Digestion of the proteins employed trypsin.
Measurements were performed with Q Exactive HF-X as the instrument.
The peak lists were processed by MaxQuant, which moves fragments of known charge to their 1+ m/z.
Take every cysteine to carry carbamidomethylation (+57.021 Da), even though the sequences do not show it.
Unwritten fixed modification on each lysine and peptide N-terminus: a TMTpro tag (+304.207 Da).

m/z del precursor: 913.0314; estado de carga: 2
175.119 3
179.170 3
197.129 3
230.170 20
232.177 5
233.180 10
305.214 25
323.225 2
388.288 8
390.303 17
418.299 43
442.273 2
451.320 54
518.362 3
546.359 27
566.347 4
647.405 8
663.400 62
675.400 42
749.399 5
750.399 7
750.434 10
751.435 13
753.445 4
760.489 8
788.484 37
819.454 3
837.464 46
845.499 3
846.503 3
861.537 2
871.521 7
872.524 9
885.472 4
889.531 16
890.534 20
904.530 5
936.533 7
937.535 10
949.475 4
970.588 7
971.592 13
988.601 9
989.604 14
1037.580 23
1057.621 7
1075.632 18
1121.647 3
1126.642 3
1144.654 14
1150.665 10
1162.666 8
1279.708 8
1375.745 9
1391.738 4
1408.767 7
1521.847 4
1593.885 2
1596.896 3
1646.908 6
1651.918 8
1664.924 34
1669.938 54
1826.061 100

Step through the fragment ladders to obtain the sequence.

The precursor ion (m/z 913.0314, charge 2+) has a neutral mass of 1824.048 Da.

y series, C-terminal residue first, counted from water plus a proton (19.018):
y1 451.320: +432.302 = K(+304.21)
y2 566.347: +115.027 = D
y3 663.400: +97.053 = P
y4 750.434: +87.034 = S
y5 837.464: +87.030 = S
y6 936.533: +99.069 = V
y7 1037.580: +101.047 = T
y8 1150.665: +113.085 = L/I
y9 1279.708: +129.043 = E
Step from the last y ion to MH+: 545.35 = maybe L/I + Q, after taking off the terminal +304.21; order not shown

b series, read from the N-terminus, starting from a proton (1.007):
b1 418.299: +417.292 = L/I with the terminal +304.21
b2 546.359: +128.060 = Q
b3 675.400: +129.041 = E
b4 788.484: +113.084 = L/I
b5 889.531: +101.047 = T
b6 988.601: +99.070 = V
b7 1075.632: +87.031 = S
b8 1162.666: +87.034 = S
From the last b ion up to MH+ less water: 644.38 = a gap (residues unknown)

The peptide comes out as LQELTVSSPDK, calculated mass 1824.049 Da. Note that the steps do not separate L from I.

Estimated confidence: secure
Peak identities: 305.21 (intact tag), 390.30 (a1), 418.30 (b1), 451.32 (y1), 518.36 (a2), 546.36 (b2), 566.35 (y2), 647.41 (a3), 663.40 (y3), 675.40 (b3), 750.43 (y4), 760.49 (a4), 788.48 (b4), 819.45 (y5-H2O), 837.46 (y5), 861.54 (a5), 871.52 (b5-H2O), 889.53 (b5), 936.53 (y6), 970.59 (b6-H2O), 988.60 (b6), 1037.58 (y7), 1057.62 (b7-H2O), 1075.63 (b7), 1144.65 (b8-H2O), 1150.67 (y8), 1162.67 (b8), 1279.71 (y9)